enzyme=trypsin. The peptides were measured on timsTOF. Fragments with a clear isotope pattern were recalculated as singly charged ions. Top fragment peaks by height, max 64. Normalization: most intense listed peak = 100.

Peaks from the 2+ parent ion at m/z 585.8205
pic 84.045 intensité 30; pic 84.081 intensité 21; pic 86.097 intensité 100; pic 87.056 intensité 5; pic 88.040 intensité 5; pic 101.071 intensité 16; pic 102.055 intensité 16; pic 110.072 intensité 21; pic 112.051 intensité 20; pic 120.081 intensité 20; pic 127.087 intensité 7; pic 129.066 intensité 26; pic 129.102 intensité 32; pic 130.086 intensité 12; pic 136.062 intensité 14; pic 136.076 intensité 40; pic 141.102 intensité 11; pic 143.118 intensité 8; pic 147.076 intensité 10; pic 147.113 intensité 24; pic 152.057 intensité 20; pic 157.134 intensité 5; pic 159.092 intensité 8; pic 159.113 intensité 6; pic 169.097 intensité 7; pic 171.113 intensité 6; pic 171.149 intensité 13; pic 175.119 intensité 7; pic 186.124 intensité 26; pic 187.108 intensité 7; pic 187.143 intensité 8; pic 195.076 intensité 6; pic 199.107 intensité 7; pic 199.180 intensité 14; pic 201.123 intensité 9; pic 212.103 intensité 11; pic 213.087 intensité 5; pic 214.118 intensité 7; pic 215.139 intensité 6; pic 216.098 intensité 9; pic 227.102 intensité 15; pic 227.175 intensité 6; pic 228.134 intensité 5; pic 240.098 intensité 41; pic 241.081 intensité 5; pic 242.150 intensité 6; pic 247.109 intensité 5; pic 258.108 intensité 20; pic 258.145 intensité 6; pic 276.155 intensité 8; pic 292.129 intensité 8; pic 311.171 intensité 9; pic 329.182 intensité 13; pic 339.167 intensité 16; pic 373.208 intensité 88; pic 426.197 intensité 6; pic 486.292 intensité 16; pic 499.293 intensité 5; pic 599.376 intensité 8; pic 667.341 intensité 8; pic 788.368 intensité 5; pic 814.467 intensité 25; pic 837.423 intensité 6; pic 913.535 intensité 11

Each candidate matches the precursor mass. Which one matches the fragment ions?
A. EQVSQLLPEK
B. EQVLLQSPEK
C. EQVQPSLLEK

EQVSQLLPEK (A). How many b and y ions match? 8 for A, 6 for B and 5 for C.

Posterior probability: 99%
Fragment ions: imm E-H2O (84.05); imm K-NH3 (84.08); imm L/I (86.10); imm Q (101.07); a1 (102.06); y1-H2O (129.10); y1-NH3 (130.09); y1 (147.11); int VS-CO (159.11); int VS-H2O (169.10); int VS (187.11); int PE-CO (199.11); int LL-CO (199.18); int SQ (216.10); int PE (227.10); int LL (227.18); int QV (228.13); b2-H2O (240.10); b2-NH3 (241.08); int QL (242.15); b2 (258.11); y2-H2O (258.15); y2 (276.16); a3 (329.18); b3-H2O (339.17); y3 (373.21); b4-H2O (426.20); y4 (486.29); y5 (599.38); b6-H2O (667.34); y7 (814.47); y8 (913.54)